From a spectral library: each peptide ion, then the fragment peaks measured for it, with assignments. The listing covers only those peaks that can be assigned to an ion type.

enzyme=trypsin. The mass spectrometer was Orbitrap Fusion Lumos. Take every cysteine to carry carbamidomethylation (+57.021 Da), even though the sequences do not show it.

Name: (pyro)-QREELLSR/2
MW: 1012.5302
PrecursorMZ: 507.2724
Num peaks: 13
175.1187 3 y1
262.1504 2 y2
268.1402 1 b2
375.2354 2 y3
488.3185 2 y4
509.1980 1 b4-17
526.2241 2 b4
617.3589 2 y5
639.3090 2 b5
746.4040 3 y6
752.3920 3 b6
839.4224 2 b7
1013.5347 100 parent
Probability correct: 0.99

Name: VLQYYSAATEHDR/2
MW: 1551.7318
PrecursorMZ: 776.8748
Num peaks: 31
101.0708 28 imm Q
136.0755 15 imm Y
175.1187 19 y1
185.1646 33 a2
213.1593 21 b2
242.1495 16 internal-LQ
264.1338 16 internal-QY-28
290.1463 5 y2
292.1288 9 internal-QY
299.1390 3 internal-YY-28
327.1322 4 internal-YY
341.2173 38 b3
405.2128 5 internal-LQY
410.1742 4 y3-17
427.2021 17 y3
455.1895 5 internal-QYY
504.2787 6 b4
556.2462 10 y4
657.2942 20 y5
728.3297 32 y6
799.3665 34 y7
868.3933 3 y8-18
869.3762 5 y8-17
886.3990 96 y8
1031.4504 3 y9-18
1032.4373 5 y9-17
1049.4609 100 y9
1195.5073 5 y10-17
1212.5254 92 y10
1322.5693 32 y11-18
1340.5837 25 y11
Probability correct: 0.99

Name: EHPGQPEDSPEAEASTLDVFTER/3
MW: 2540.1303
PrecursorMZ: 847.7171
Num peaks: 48
102.0550 8 a1
173.0918 5 internal-EA-28
175.1186 19 y1
199.1072 13 internal-PE-28
201.0867 18 internal-EA
227.1022 35 internal-PE
249.0979 12 b2-18
267.1079 23 b2
283.1396 23 internal-PGQ
298.1390 22 internal-PEA
304.1628 5 y2
330.1671 4 internal-TLD
342.1282 11 internal-PED
388.1843 5 y3-17
405.2091 16 y3
417.1993 5 internal-STLD
427.1812 14 internal-PEAE
429.1603 10 internal-PEDS
498.2216 5 internal-PEAEA
509.2352 10 internal-PGQPE
531.2298 23 b5-18
535.2500 5 y4-17
549.2401 37 b5
552.2770 33 y4
624.2609 17 internal-PGQPED
651.3458 69 y5
655.2589 5 internal-PEDSPE
693.2850 6 b13-18^2
737.8093 6 b14^2
766.3710 85 y6
872.3524 12 b8-18
879.4561 59 y7
890.3601 16 b8
937.3934 6 b18-17^2
959.3827 34 b9-18
977.3912 44 b9
980.5039 58 y8
1049.5177 10 y9-18
1056.4380 8 b10-18
1067.5334 100 y9
1074.4449 13 b10
1138.5757 58 y10
1185.4801 15 b11-18
1203.4907 23 b11
1256.5188 8 b12-18
1267.6136 13 y11
1274.5251 25 b12
1403.5651 21 b13
Probability correct: 0.99